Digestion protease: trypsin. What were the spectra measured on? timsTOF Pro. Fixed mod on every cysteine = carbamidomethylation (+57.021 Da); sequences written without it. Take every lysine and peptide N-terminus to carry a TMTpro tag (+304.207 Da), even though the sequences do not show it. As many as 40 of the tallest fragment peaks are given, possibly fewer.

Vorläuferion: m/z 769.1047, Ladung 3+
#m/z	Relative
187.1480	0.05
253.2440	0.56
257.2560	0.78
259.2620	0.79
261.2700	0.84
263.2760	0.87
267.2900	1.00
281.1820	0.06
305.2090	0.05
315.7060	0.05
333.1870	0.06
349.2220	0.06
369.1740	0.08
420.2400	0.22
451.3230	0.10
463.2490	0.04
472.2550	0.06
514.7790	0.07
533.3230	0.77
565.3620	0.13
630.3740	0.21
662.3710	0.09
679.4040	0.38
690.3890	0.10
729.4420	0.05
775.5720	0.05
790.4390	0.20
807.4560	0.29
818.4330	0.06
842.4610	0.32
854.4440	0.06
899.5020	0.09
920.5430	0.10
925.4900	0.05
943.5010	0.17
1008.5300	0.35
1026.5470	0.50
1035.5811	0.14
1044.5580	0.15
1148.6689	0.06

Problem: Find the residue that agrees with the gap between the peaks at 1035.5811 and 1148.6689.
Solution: Delta = 113.0878; match: leucine or isoleucine (L/I) (residue mass 113.0841).

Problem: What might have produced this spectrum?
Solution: DLPPDTTLLDLQNNK (confident, 99%)

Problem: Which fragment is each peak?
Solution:
m/z 420.2400: b1
m/z 451.3230: y1
m/z 533.3230: b2
m/z 565.3620: y2
m/z 630.3740: b3
m/z 662.3710: y3-17
m/z 679.4040: y3
m/z 790.4390: y4-17
m/z 807.4560: y4
m/z 842.4610: b5
m/z 920.5430: y5
m/z 925.4900: b6-18
m/z 943.5010: b6
m/z 1026.5470: b7-18
m/z 1035.5811: y6
m/z 1044.5580: b7
m/z 1148.6689: y7